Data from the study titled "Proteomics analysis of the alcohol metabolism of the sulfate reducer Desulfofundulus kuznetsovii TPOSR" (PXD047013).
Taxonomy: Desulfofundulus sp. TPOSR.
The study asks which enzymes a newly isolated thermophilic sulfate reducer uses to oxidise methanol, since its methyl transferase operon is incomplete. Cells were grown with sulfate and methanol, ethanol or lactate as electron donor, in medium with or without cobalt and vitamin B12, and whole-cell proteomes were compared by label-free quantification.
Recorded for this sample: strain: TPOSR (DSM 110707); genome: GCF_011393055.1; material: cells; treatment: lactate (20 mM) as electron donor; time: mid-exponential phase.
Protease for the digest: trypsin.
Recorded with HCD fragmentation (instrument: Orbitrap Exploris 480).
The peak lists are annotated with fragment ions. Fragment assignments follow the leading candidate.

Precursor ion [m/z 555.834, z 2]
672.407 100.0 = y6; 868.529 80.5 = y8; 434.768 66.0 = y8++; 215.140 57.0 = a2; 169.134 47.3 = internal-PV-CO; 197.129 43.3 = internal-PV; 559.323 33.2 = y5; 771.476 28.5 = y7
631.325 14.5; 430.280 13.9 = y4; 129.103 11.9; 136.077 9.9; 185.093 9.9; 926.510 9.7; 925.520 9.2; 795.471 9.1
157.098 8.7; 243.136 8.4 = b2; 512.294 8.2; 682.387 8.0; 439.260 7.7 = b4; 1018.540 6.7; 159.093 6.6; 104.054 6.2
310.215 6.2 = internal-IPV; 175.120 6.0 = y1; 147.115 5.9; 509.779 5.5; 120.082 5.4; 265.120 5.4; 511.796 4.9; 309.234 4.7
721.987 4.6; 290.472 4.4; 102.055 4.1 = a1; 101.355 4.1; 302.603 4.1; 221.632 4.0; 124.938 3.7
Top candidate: EIPVLEALAR
Match confidence: secure
PTMs: none; Backbone bonds with an ion: 6 of 9; Protein match: ATP-dependent DNA helicase (SAMN02745219_02421, A0A1M6IUB1); Residues: 431-440